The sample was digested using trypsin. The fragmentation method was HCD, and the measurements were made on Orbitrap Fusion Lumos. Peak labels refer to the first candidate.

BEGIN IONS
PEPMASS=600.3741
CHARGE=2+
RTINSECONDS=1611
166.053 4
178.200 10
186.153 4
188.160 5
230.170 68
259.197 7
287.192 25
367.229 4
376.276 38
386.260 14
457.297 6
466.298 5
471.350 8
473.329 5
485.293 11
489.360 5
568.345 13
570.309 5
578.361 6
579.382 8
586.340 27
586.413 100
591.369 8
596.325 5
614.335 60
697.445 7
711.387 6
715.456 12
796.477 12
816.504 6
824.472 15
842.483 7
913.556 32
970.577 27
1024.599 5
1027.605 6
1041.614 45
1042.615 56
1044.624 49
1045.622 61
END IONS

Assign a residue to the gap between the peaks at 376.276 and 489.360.
That is a gap of 113.084, so it matches leucine or isoleucine (L/I) (residue mass 113.084).

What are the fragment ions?
y_1: 376.276
y_2: 489.360
y_3: 586.413
y_4: 715.456
y_5: 816.504
y_6: 913.556
b_1: 287.192
b_3: 485.293
b_4: 614.335
b_5: 711.387
b_6: 824.472
y_2-H2O: 471.350
y_4-H2O: 697.445
b_4-H2O: 596.325
a_1: 259.197
a_3: 457.297
a_4: 586.340
a_6: 796.477
prec-H2O++: 591.369
tag ion: 230.170

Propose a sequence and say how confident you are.
[+229.1629]-GPTEPLK[+229.1629]
Est. probability: 99%

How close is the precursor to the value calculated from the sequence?
Calculation gives m/z 600.3736, hence an error of +0.8 ppm.

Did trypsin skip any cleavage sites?
Zero missed sites.

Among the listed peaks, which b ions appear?
b1, b3, b4, b5 and b6.

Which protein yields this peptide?
Pyridoxal phosphate homeostasis protein (Plpbp, Q9Z2Y8), residues 134 to 140.